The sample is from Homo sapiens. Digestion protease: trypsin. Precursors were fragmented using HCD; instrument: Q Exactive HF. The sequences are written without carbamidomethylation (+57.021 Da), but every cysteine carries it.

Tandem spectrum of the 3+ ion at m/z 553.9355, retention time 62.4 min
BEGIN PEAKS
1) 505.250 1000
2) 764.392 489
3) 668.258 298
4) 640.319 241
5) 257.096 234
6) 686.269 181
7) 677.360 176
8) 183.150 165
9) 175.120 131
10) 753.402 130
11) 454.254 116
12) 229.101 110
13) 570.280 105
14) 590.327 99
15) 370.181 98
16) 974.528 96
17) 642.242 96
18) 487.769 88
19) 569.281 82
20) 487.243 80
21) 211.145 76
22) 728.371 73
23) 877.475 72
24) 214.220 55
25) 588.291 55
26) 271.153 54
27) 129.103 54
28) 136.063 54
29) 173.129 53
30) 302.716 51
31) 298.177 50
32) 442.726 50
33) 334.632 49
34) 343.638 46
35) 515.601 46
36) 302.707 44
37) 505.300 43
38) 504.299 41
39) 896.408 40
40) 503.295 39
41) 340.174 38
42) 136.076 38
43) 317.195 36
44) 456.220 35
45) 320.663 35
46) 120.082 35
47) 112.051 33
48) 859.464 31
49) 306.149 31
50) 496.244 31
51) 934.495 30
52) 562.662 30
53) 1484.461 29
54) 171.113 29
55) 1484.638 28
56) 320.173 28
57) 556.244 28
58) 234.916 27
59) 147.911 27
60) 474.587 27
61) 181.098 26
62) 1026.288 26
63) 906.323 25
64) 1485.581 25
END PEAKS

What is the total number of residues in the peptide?
The peptide has 14 residues.

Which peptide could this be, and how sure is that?
RNS[+79.9663]FTPLSSSNTIR
Match confidence: 95%

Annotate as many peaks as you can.
imm(F) (120.082); y1 (175.120); b2 (271.153); internal-PLS (298.177); b5-H2O²⁺ (334.632); b3-H3PO4 (340.174); b5²⁺ (343.638); b4-H3PO4 (487.243); y9²⁺ (487.769); y4 (503.295); b5-H3PO4 (588.291); y5 (590.327); b5-H2O (668.258); y6 (677.360); b5 (686.269); y7 (764.392); y8-H2O (859.464); y8 (877.475); b7 (896.408); y9 (974.528)

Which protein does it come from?
6-phosphofructo-2-kinase/fructose-2,6-bisphosphatase 2 (PFKFB2, O60825), residues 464 to 477.